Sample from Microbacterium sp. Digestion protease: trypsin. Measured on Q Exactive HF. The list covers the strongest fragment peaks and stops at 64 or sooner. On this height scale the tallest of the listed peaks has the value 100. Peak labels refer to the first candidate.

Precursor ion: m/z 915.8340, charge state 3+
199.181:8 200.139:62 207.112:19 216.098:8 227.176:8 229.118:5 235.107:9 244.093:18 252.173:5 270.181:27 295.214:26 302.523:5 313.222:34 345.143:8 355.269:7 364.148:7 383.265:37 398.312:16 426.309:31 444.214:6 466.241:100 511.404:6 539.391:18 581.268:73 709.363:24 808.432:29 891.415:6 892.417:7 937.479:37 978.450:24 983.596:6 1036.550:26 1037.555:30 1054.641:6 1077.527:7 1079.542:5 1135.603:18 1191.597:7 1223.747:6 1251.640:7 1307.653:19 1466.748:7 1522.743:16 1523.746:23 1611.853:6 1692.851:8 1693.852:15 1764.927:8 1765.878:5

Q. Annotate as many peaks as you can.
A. y4 = 466.241, y5 = 581.268, y6 = 709.363, y7 = 808.432, y8 = 937.479, y9 = 1036.550, y10 = 1135.603, y12 = 1307.653, y15 = 1522.743, y17 = 1692.851, b2 = 200.139, b3 = 313.222, b4 = 426.309, b5 = 539.391, b12 = 1223.747, b3-H2O = 295.214, a4 = 398.312, int. LI-CO = 199.181, int. YA-CO = 207.112, int. TN = 216.098, int. LI = 227.176, int. EV = 229.118, int. YA = 235.107, int. NE = 244.093, int. TNE = 345.143, int. KLI = 355.269, y9 13C = 1037.555, y15 13C = 1523.746, y17 13C = 1693.852

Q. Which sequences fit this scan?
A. AKLILTNEVAGLGSAGDVVEVKN(+0.98)GYAR
Posterior probability: 98%

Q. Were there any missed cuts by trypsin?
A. The sequence shows 2: after K2 and K22.